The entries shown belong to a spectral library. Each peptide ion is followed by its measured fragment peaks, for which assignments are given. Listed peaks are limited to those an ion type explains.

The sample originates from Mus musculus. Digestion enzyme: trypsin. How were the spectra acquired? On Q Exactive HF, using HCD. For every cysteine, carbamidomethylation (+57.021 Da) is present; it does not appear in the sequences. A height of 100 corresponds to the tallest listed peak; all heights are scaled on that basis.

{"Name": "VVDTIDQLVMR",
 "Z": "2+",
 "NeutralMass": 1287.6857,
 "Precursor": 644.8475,
 "msms": [[158.0919, 3, "y1-NH3"], [171.1487, 100, "a2"], [175.1185, 34, "y1"], [187.1435, 9, "internal-TI-CO"], [189.0854, 5, "internal-DT-CO"], [199.0705, 3, "internal-DT-H2O"], [199.1435, 34, "b2"], [201.1217, 4, "internal-ID-CO"], [215.1017, 3, "internal-VD"], [215.1381, 8, "internal-TI"], [217.0807, 18, "internal-DT"], [229.1176, 3, "internal-ID"], [242.1494, 3, "internal-QL"], [244.0924, 11, "internal-DQ"], [289.1323, 5, "y2-NH3"], [298.1386, 6, "internal-VDT-H2O"], [306.1571, 11, "y2"], [314.1708, 9, "b3"], [316.1493, 7, "internal-VDT"], [397.2049, 8, "b4-H2O"], [405.2253, 10, "y3"], [415.2178, 10, "b4"], [456.2422, 3, "internal-DQLV"], [518.3109, 9, "y4"], [629.3395, 6, "y5-NH3"], [761.3934, 52, "y6"], [874.4761, 21, "y7"], [975.5225, 33, "y8"], [1072.5425, 10, "y9-H2O"], [1090.5525, 91, "y9"], [1189.6150, 9, "y10"]]}
P(correct): 0.99

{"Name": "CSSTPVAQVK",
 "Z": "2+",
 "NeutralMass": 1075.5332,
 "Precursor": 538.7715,
 "msms": [[129.1018, 100, "y1-H2O"], [130.0859, 48, "y1-NH3"], [133.0427, 60, "a1"], [147.1124, 71, "y1"], [220.0741, 73, "a2"], [230.0588, 9, "b2-H2O"], [246.1801, 11, "y2"], [248.0685, 38, "b2"], [268.1629, 11, "internal-PVA"], [317.0895, 30, "b3-H2O"], [374.2365, 10, "y3"], [396.2233, 37, "internal-PVAQ"], [445.2784, 36, "y4"], [495.2946, 9, "internal-PVAQV"], [641.3963, 82, "y6"], [742.4473, 12, "y7"], [829.4756, 23, "y8"]]}
P(correct): 0.99

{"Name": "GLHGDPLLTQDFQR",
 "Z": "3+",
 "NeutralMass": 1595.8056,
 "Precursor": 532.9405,
 "msms": [[120.0807, 100, "Imm-F"], [143.1171, 6, "a2"], [158.0927, 14, "y1-NH3"], [171.1123, 6, "b2"], [175.1185, 69, "y1"], [183.1488, 16, "internal-PL-CO"], [187.1436, 5, "internal-LT-CO"], [195.0880, 7, "internal-HG"], [197.1282, 13, "internal-LT-H2O"], [199.1805, 28, "internal-LL-CO"], [211.1443, 7, "internal-PL"], [215.1383, 19, "internal-LT"], [227.1746, 14, "internal-LL"], [230.1130, 13, "internal-TQ"], [276.1313, 5, "internal-FQ"], [286.1466, 14, "y2-NH3"], [290.1605, 8, "b3-H2O"], [303.1760, 13, "y2"], [308.1715, 18, "b3"], [310.1137, 40, "internal-HGD"], [345.1388, 7, "internal-TQD"], [365.1924, 6, "b4"], [433.2198, 5, "y3-NH3"], [450.2442, 51, "y3"], [462.2082, 17, "b5-H2O"], [480.2172, 42, "b5"], [565.2700, 49, "y4"], [577.2702, 22, "b6"], [662.3594, 8, "a7"], [676.3073, 22, "y5-NH3"], [690.3557, 56, "b7"], [693.3291, 39, "y5"], [794.3754, 56, "y6"], [803.4327, 14, "b8"], [889.4448, 6, "y7-H2O"], [907.4592, 14, "y7"]]}
P(correct): 0.99